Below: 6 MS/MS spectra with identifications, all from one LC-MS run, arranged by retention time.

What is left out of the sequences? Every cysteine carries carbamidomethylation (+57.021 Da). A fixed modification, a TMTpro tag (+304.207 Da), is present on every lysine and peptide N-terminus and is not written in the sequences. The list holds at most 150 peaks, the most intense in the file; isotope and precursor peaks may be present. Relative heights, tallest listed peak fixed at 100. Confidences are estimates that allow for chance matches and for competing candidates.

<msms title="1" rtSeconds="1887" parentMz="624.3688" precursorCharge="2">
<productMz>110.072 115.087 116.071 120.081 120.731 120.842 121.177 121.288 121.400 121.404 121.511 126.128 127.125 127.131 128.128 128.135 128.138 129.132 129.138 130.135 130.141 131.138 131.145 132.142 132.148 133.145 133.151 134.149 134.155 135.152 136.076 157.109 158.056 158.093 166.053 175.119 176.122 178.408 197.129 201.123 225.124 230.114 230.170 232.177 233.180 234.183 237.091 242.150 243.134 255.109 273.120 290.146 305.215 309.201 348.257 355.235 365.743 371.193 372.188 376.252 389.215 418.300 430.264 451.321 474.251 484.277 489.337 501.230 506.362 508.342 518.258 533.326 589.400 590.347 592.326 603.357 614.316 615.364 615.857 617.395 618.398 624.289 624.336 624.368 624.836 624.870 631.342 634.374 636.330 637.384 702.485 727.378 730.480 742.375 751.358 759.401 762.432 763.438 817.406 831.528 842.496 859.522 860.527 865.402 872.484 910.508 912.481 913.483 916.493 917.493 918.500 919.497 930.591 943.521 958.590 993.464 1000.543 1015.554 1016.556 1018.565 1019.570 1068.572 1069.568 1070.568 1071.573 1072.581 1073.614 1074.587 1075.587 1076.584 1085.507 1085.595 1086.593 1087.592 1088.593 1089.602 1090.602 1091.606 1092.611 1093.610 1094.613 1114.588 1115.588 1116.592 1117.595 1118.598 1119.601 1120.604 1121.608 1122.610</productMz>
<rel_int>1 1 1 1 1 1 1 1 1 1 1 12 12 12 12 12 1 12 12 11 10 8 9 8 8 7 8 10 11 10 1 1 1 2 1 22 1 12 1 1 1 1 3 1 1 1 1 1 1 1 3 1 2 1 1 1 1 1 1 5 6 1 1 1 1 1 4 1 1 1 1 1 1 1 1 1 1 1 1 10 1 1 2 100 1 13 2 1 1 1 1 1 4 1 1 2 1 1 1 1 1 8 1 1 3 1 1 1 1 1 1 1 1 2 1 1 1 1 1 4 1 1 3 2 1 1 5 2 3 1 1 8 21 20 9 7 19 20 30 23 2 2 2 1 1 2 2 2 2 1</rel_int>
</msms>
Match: ALQLEVDR
Assignment confidence: 0.99
Runners-up: -
Precursor mass error: +2.0 ppm
Protein: Protein regulator of cytokinesis 1 (PRC1, O43663)
Residues: 274-281
What each peak is: {"126.128": "reporter", "127.125": "reporter", "127.131": "reporter", "128.128": "reporter", "128.135": "reporter", "128.138": "reporter", "129.132": "reporter", "129.138": "reporter", "130.135": "reporter", "130.141": "reporter", "131.138": "reporter", "131.145": "reporter", "132.142": "reporter", "132.148": "reporter", "133.145": "reporter", "133.151": "reporter", "134.149": "reporter", "134.155": "reporter", "135.152": "reporter", "157.109": "y1-H2O", "158.093": "y1-NH3", "175.119": "y1", "176.122": "y1 13C", "273.120": "y2-NH3", "290.146": "y2", "305.215": "tag ion", "348.257": "a1", "355.235": "internal LQL", "371.193": "internal QLE", "372.188": "y3-NH3", "376.252": "b1", "389.215": "y3", "484.277": "internal LQLE", "489.337": "b2", "501.230": "y4-NH3", "518.258": "y4", "589.400": "a3", "614.316": "y5-NH3", "615.364": "precursor-H2O²⁺", "615.857": "precursor-NH3²⁺", "617.395": "b3", "618.398": "b3 13C", "624.368": "precursor²⁺", "624.870": "precursor²⁺ 13C", "631.342": "y5", "702.485": "a4", "730.480": "b4", "742.375": "y6-NH3", "759.401": "y6", "831.528": "a5", "842.496": "b5-NH3", "859.522": "b5", "860.527": "b5 13C", "872.484": "y7", "930.591": "a6", "958.590": "b6", "1073.614": "b7"}

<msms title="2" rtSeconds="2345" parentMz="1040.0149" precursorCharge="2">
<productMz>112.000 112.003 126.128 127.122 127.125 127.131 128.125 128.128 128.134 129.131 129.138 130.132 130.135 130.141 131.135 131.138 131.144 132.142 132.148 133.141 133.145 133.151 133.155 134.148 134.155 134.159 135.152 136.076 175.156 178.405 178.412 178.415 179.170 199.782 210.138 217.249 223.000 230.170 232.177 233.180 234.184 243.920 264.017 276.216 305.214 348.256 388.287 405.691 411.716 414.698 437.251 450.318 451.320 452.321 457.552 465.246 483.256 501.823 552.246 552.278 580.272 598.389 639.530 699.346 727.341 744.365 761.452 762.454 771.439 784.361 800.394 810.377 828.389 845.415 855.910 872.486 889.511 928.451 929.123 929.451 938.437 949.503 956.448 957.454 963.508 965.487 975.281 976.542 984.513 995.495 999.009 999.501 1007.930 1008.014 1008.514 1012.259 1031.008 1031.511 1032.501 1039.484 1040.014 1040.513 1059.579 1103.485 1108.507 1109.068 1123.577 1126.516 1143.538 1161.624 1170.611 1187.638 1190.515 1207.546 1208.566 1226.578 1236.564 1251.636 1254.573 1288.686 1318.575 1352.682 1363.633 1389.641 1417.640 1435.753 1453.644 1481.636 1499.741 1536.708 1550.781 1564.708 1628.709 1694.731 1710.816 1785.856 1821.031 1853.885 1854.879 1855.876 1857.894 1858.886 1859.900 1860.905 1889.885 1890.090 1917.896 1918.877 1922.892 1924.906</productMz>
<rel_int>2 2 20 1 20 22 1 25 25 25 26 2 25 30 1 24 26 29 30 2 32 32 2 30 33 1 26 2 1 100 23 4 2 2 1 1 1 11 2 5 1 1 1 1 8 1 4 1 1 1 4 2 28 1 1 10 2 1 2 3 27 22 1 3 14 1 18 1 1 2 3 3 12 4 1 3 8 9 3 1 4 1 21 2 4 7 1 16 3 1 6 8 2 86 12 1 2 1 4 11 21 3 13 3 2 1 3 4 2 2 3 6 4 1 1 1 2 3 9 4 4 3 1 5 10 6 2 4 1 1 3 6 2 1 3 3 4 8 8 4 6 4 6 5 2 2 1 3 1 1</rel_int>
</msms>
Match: CDFTQM[Oxidation]SQYFK
Assignment confidence: 0.99
Runners-up: -
Precursor mass error: +2.6 ppm
Protein: DNA topoisomerase 1 (TOP1, P11387)
Residues: 300-310
What each peak is: {"126.128": "reporter", "127.122": "reporter", "127.125": "reporter", "127.131": "reporter", "128.125": "reporter", "128.128": "reporter", "128.134": "reporter", "129.131": "reporter", "129.138": "reporter", "130.132": "reporter", "130.135": "reporter", "130.141": "reporter", "131.135": "reporter", "131.138": "reporter", "131.144": "reporter", "132.142": "reporter", "132.148": "reporter", "133.141": "reporter", "133.145": "reporter", "133.151": "reporter", "133.155": "reporter", "134.148": "reporter", "134.155": "reporter", "134.159": "reporter", "135.152": "reporter", "136.076": "Imm-Y", "305.214": "tag ion", "437.251": "a1", "451.320": "y1", "452.321": "y1 13C", "465.246": "b1", "552.278": "a2", "580.272": "b2", "598.389": "y2", "699.346": "a3", "727.341": "b3", "761.452": "y3", "762.454": "y3 13C", "800.394": "a4", "810.377": "b4-H2O", "828.389": "b4", "872.486": "y4-NH3", "889.511": "y4", "928.451": "a5", "929.451": "a5 13C", "938.437": "b5-H2O", "956.448": "b5", "957.454": "b5 13C", "976.542": "y5", "1008.014": "precursor-CH4SO²⁺", "1008.514": "precursor-CH4SO²⁺ 13C", "1031.008": "precursor-H2O²⁺", "1031.511": "precursor-H2O²⁺ 13C", "1039.484": "b6-CH4SO", "1040.014": "precursor²⁺", "1040.513": "precursor²⁺ 13C", "1059.579": "y6-CH4SO", "1103.485": "b6", "1123.577": "y6", "1126.516": "b7-CH4SO", "1187.638": "y7-CH4SO", "1190.515": "b7", "1251.636": "y7", "1254.573": "b8-CH4SO", "1288.686": "y8-CH4SO", "1318.575": "b8", "1352.682": "y8", "1417.640": "b9-CH4SO", "1435.753": "y9-CH4SO", "1453.644": "a9", "1481.636": "b9", "1499.741": "y9", "1550.781": "y10-CH4SO", "1564.708": "b10-CH4SO", "1628.709": "b10"}

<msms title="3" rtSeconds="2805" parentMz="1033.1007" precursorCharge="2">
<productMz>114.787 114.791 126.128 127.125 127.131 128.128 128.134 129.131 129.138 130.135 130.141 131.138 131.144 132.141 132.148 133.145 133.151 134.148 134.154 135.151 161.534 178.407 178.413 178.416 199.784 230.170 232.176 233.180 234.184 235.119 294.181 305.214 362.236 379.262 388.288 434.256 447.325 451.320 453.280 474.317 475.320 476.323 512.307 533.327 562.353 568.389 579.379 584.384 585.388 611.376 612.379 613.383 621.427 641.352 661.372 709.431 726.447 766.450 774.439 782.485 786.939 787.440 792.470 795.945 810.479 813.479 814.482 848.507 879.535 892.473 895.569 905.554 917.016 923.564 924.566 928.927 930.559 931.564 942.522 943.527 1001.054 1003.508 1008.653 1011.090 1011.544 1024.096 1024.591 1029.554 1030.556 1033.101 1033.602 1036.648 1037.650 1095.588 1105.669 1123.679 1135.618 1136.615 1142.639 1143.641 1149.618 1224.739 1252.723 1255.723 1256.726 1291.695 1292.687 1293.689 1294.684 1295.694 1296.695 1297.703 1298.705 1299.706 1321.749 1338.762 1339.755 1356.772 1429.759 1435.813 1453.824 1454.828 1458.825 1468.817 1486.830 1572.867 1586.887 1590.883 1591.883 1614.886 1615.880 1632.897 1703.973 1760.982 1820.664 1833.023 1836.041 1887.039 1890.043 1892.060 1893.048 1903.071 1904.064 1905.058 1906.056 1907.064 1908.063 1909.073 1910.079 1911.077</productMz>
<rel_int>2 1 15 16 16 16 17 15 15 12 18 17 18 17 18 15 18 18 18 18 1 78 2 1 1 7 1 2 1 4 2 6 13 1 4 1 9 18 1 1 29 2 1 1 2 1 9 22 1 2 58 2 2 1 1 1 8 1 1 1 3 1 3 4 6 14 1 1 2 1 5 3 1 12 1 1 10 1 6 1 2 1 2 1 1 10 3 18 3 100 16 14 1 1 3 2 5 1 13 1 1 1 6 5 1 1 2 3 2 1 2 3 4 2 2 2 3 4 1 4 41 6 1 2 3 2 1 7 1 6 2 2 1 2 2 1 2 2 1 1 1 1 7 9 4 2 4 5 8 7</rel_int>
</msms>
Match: GIHPTIISESFQK
Assignment confidence: 0.99
Runners-up: -
Precursor mass error: +0.2 ppm
Protein: T-complex protein 1 subunit delta (CCT4, P50991)
Residues: 127-139
What each peak is: {"126.128": "reporter", "127.125": "reporter", "127.131": "reporter", "128.128": "reporter", "128.134": "reporter", "129.131": "reporter", "129.138": "reporter", "130.135": "reporter", "130.141": "reporter", "131.138": "reporter", "131.144": "reporter", "132.141": "reporter", "132.148": "reporter", "133.145": "reporter", "133.151": "reporter", "134.148": "reporter", "134.154": "reporter", "135.151": "reporter", "235.119": "internal HP", "305.214": "tag ion", "362.236": "b1", "447.325": "a2", "451.320": "y1", "453.280": "b6-H2O²⁺", "475.320": "b2", "476.323": "b2 13C", "512.307": "internal PTIIS", "579.379": "y2", "584.384": "a3", "585.388": "a3 13C", "612.379": "b3", "613.383": "b3 13C", "641.352": "internal PTIISE", "661.372": "b10-H2O²⁺", "709.431": "b4", "726.447": "y3", "782.485": "a5", "786.939": "y11-H2O²⁺", "787.440": "y11-H2O²⁺ 13C", "792.470": "b5-H2O", "795.945": "y11²⁺", "810.479": "b5", "813.479": "y4", "814.482": "y4 13C", "895.569": "a6", "905.554": "b6-H2O", "923.564": "b6", "924.566": "b6 13C", "942.522": "y5", "943.527": "y5 13C", "1008.653": "a7", "1011.544": "y6-H2O", "1024.096": "precursor-H2O²⁺", "1024.591": "precursor-H2O²⁺ 13C", "1029.554": "y6", "1030.556": "y6 13C", "1033.101": "precursor²⁺", "1033.602": "precursor²⁺ 13C", "1036.648": "b7", "1037.650": "b7 13C", "1105.669": "b8-H2O", "1123.679": "b8", "1142.639": "y7", "1143.641": "y7 13C", "1252.723": "b9", "1255.723": "y8", "1256.726": "y8 13C", "1321.749": "b10-H2O", "1338.762": "y9-H2O", "1339.755": "b10", "1356.772": "y9", "1435.813": "y10-H2O", "1453.824": "y10", "1454.828": "y10 13C", "1458.825": "a11", "1468.817": "b11-H2O", "1486.830": "b11", "1572.867": "y11-H2O", "1586.887": "a12", "1590.883": "y11", "1591.883": "y11 13C", "1614.886": "b12", "1615.880": "b12 13C", "1703.973": "y12"}

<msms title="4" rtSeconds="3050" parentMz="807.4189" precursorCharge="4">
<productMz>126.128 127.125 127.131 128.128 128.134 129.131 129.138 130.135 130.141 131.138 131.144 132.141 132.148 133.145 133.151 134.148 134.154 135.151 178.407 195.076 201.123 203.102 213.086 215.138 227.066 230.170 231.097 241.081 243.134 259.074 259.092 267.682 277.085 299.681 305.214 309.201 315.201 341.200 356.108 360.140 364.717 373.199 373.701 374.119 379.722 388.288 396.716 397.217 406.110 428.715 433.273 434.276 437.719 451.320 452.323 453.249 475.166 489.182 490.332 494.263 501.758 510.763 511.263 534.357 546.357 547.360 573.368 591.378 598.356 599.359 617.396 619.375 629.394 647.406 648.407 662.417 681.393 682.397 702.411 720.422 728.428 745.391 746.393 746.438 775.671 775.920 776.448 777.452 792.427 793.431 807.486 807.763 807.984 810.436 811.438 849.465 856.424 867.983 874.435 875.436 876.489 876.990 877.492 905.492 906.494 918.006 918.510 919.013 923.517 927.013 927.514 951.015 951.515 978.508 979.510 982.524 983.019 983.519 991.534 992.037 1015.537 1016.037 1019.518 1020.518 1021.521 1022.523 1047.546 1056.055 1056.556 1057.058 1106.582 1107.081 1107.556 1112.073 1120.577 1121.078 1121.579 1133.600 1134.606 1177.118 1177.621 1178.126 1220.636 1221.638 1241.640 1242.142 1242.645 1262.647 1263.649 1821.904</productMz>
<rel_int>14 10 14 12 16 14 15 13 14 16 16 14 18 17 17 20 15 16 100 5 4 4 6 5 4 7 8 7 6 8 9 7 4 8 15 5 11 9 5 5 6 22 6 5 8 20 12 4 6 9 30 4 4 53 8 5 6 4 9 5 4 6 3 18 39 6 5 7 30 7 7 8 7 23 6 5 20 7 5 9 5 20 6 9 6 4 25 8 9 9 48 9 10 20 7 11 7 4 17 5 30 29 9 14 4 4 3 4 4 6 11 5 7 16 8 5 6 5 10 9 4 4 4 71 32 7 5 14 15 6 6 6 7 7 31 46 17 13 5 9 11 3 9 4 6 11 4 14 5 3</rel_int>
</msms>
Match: QITEEDLEGKTEEEIEM[Oxidation]M[Oxidation]K
Assignment confidence: 0.99
Runners-up: -
Precursor mass error: +0.3 ppm
Protein: U4/U6.U5 small nuclear ribonucleoprotein 27 kDa protein (SNRNP27, Q8WVK2)
Residues: 87-105
What each peak is: {"126.128": "reporter", "127.125": "reporter", "127.131": "reporter", "128.128": "reporter", "128.134": "reporter", "129.131": "reporter", "129.138": "reporter", "130.135": "reporter", "130.141": "reporter", "131.138": "reporter", "131.144": "reporter", "132.141": "reporter", "132.148": "reporter", "133.145": "reporter", "133.151": "reporter", "134.148": "reporter", "134.154": "reporter", "135.151": "reporter", "203.102": "internal TE-CO", "213.086": "internal TE-H2O", "215.138": "internal IT", "231.097": "internal TE", "241.081": "internal EE-H2O", "243.134": "internal LE", "259.074": "internal EM[Oxidation]-H2O", "259.092": "internal EE", "267.682": "y2-CH4SO²⁺", "277.085": "internal EM[Oxidation]", "299.681": "y2²⁺", "305.214": "tag ion", "341.200": "y3-CH4SO²⁺", "356.108": "internal EED-H2O", "360.140": "internal TEE", "373.199": "y3²⁺", "373.701": "y3²⁺ 13C", "374.119": "internal EED", "428.715": "y4-H2O²⁺", "433.273": "b1", "434.276": "b1 13C", "437.719": "y4²⁺", "451.320": "y1", "452.323": "y1 13C", "475.166": "internal TEED", "489.182": "internal TEEE", "490.332": "internal GK", "494.263": "y5²⁺", "534.357": "y2-CH4SO", "546.357": "b2", "547.360": "b2 13C", "573.368": "internal GKT-H2O", "591.378": "internal GKT", "598.356": "y2", "599.359": "y2 13C", "619.375": "internal EGK", "629.394": "b3-H2O", "647.406": "b3", "648.407": "b3 13C", "681.393": "y3-CH4SO", "682.397": "y3-CH4SO 13C", "720.422": "internal EGKT", "745.391": "y3", "746.393": "y3 13C", "776.448": "b4", "777.452": "b4 13C", "810.436": "y4-CH4SO", "811.438": "y4-CH4SO 13C", "856.424": "y4-H2O", "867.983": "b10-NH3²⁺", "874.435": "y4", "875.436": "y4 13C", "876.489": "b10²⁺", "876.990": "b10²⁺ 13C", "877.492": "a5", "905.492": "b5", "906.494": "b5 13C", "918.006": "b11-H2O²⁺", "918.510": "b11-H2O²⁺ 13C", "919.013": "b11-H2O²⁺ 13C2", "923.517": "y5-CH4SO", "927.013": "b11²⁺", "927.514": "b11²⁺ 13C", "951.015": "y11-CH4SO²⁺", "951.515": "y11-CH4SO²⁺ 13C", "982.524": "b12-H2O²⁺", "983.019": "y11²⁺", "983.519": "y11²⁺ 13C", "991.534": "b12²⁺", "992.037": "b12²⁺ 13C", "1020.518": "b6", "1021.521": "b6 13C", "1022.523": "b6 13C2", "1056.055": "b13²⁺", "1056.556": "b13²⁺ 13C", "1057.058": "b13²⁺ 13C2", "1112.073": "b14-NH3²⁺", "1120.577": "b14²⁺", "1121.078": "b14²⁺ 13C", "1121.579": "b14²⁺ 13C2", "1133.600": "b7", "1134.606": "b7 13C", "1177.118": "b15²⁺", "1177.621": "b15²⁺ 13C", "1178.126": "b15²⁺ 13C2", "1241.640": "b16²⁺", "1242.142": "b16²⁺ 13C", "1242.645": "b16²⁺ 13C2", "1262.647": "b8", "1263.649": "b8 13C"}

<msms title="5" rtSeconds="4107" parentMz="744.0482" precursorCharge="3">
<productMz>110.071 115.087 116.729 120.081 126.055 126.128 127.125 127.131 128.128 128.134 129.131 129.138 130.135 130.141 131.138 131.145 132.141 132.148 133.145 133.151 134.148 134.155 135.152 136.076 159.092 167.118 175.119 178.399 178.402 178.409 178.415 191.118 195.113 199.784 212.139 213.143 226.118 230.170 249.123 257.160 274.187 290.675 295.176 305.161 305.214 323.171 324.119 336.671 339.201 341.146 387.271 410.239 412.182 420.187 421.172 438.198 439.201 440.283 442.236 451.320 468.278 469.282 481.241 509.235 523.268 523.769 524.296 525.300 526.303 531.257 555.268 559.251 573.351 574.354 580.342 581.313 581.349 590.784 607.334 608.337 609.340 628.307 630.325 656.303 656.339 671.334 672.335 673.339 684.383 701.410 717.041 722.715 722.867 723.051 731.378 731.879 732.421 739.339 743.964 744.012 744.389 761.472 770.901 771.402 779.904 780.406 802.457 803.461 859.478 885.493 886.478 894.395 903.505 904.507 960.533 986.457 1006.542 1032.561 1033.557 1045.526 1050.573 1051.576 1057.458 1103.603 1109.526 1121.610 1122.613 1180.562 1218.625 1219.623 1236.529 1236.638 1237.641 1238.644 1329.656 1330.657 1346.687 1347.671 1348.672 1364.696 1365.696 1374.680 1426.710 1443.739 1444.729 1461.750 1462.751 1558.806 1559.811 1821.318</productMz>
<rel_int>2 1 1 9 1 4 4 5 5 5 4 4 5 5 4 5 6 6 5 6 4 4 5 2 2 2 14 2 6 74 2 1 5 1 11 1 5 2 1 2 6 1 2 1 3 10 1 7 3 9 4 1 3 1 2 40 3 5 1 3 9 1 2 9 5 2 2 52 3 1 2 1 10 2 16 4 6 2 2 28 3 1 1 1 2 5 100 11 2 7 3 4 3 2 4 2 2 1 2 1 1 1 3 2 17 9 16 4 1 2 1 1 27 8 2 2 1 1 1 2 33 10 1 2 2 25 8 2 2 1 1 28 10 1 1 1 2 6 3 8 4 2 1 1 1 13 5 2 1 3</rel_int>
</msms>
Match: YGM[Oxidation]PPQDAFTTQWLVR
Assignment confidence: 0.99
Runners-up: -
Precursor mass error: +0.7 ppm
Protein: Chromodomain-helicase-DNA-binding protein 4 (CHD4, Q14839)
Residues: 1431-1446
What each peak is: {"120.081": "Imm-F", "126.128": "reporter", "127.125": "reporter", "127.131": "reporter", "128.128": "reporter", "128.134": "reporter", "129.131": "reporter", "129.138": "reporter", "130.135": "reporter", "130.141": "reporter", "131.138": "reporter", "131.145": "reporter", "132.141": "reporter", "132.148": "reporter", "133.145": "reporter", "133.151": "reporter", "134.148": "reporter", "134.155": "reporter", "135.152": "reporter", "136.076": "Imm-Y", "159.092": "Imm-W", "167.118": "internal PP-CO", "175.119": "y1", "195.113": "internal PP", "226.118": "internal PQ", "249.123": "internal FT", "257.160": "y2-NH3", "274.187": "y2", "305.214": "tag ion", "323.171": "internal PPQ", "341.146": "internal PQD", "387.271": "y3", "412.182": "internal PQDA", "438.198": "internal PPQD", "439.201": "internal PPQD 13C", "440.283": "a1", "468.278": "b1", "469.282": "b1 13C", "509.235": "internal PPQDA", "525.300": "b2", "526.303": "b2 13C", "559.251": "internal PQDAF", "573.351": "y4", "574.354": "y4 13C", "608.337": "b3-CH4SO", "609.340": "b3-CH4SO 13C", "656.303": "internal PPQDAF", "672.335": "b3", "673.339": "b3 13C", "684.383": "y5-NH3", "701.410": "y5", "722.715": "precursor-CH4SO³⁺", "722.867": "y12-NH3²⁺", "723.051": "precursor-CH4SO³⁺ 13C", "731.378": "y12²⁺", "731.879": "y12²⁺ 13C", "770.901": "y13-H2O²⁺", "771.402": "y13-H2O²⁺ 13C", "779.904": "y13²⁺", "780.406": "y13²⁺ 13C", "802.457": "y6", "803.461": "y6 13C", "885.493": "y7-H2O", "886.478": "y7-NH3", "903.505": "y7", "904.507": "y7 13C", "1032.561": "y8-H2O", "1045.526": "b7-CH4SO", "1050.573": "y8", "1051.576": "y8 13C", "1103.603": "y9-H2O", "1109.526": "b7", "1121.610": "y9", "1122.613": "y9 13C", "1180.562": "b8", "1218.625": "y10-H2O", "1219.623": "y10-H2O 13C", "1236.638": "y10", "1237.641": "y10 13C", "1238.644": "y10 13C2", "1346.687": "y11-H2O", "1347.671": "y11-NH3", "1348.672": "y11-NH3 13C", "1364.696": "y11", "1365.696": "y11 13C", "1443.739": "y12-H2O", "1461.750": "y12", "1462.751": "y12 13C", "1558.806": "y13", "1559.811": "y13 13C"}

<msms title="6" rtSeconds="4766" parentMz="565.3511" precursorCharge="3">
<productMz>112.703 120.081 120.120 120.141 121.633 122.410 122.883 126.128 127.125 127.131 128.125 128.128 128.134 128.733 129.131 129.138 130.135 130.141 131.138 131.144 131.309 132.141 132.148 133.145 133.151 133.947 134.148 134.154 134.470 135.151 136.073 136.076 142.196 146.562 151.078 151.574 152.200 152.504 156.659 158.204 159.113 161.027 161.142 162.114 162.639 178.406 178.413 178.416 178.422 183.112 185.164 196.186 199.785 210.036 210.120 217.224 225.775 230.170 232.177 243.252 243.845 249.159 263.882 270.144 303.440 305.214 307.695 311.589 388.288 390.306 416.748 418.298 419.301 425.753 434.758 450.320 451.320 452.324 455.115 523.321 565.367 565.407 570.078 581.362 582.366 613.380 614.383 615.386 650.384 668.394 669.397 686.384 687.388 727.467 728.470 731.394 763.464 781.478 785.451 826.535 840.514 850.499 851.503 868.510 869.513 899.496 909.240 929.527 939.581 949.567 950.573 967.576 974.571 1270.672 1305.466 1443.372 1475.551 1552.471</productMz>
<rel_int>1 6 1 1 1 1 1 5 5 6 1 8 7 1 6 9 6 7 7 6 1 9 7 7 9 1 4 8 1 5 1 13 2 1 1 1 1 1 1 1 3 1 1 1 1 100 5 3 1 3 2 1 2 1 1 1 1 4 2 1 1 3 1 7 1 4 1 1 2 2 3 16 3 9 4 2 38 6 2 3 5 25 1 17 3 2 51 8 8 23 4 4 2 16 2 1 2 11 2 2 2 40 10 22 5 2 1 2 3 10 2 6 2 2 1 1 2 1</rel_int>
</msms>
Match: LYSLSVLYK
Assignment confidence: 0.99
Runners-up: -
Precursor mass error: +0.2 ppm
Protein: Synaptobrevin homolog YKT6 (YKT6, O15498)
Residues: 3-11
What each peak is: {"126.128": "reporter", "127.125": "reporter", "127.131": "reporter", "128.125": "reporter", "128.128": "reporter", "128.134": "reporter", "129.131": "reporter", "129.138": "reporter", "130.135": "reporter", "130.141": "reporter", "131.138": "reporter", "131.144": "reporter", "132.141": "reporter", "132.148": "reporter", "133.145": "reporter", "133.151": "reporter", "134.148": "reporter", "134.154": "reporter", "135.151": "reporter", "136.076": "Imm-Y", "305.214": "tag ion", "307.695": "y2²⁺", "390.306": "a1", "418.298": "b1", "419.301": "b1 13C", "451.320": "y1", "452.324": "y1 13C", "581.362": "b2", "582.366": "b2 13C", "614.383": "y2", "615.386": "y2 13C", "650.384": "b3-H2O", "668.394": "b3", "669.397": "b3 13C", "727.467": "y3", "728.470": "y3 13C", "763.464": "b4-H2O", "781.478": "b4", "826.535": "y4", "840.514": "a5", "850.499": "b5-H2O", "851.503": "b5-H2O 13C", "868.510": "b5", "869.513": "b5 13C", "939.581": "a6", "949.567": "b6-H2O", "950.573": "b6-H2O 13C", "967.576": "b6"}

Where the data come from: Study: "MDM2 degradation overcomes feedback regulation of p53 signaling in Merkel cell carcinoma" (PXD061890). In terms of species, the sample is from Homo sapiens. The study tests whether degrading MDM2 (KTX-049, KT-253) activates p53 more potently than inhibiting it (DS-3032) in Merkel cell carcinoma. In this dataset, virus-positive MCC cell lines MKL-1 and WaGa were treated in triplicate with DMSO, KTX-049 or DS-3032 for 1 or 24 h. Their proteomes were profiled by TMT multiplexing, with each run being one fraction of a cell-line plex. Cleaved with trypsin. Instrument: Orbitrap Fusion Lumos, HCD.